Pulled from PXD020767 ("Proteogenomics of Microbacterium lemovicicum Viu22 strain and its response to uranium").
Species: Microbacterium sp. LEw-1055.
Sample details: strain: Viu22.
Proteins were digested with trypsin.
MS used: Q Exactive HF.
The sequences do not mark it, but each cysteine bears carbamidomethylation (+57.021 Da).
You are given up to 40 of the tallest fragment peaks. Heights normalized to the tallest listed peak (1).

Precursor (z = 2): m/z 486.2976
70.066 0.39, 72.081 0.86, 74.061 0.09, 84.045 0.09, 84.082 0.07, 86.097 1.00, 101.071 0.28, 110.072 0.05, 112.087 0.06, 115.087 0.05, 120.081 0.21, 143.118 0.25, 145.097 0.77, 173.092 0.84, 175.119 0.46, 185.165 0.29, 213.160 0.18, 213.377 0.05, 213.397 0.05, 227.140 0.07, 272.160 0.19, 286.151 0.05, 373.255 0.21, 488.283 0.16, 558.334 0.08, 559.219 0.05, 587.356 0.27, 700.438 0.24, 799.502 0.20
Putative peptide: TAVIVDVVR [secure]
Molecular formula: C43H78N12O13 | Calculated mass: 970.5811 Da | Mass error: -0.5 ppm | Intensity explained: 77% | Cleavages seen: 6 of 8 | Precursor neutral mass: 970.581 Da
Matched peaks:
72.08  immonium V
74.06  a1+
86.10  immonium L/I
112.09  immonium R-NH3
145.10  a2+
173.09  b2+
175.12  y1+
185.17  int. VI-CO
213.16  int. VI
272.16  b3+
373.26  y3+
488.28  y4+
587.36  y5+
700.44  y6+
799.50  y7+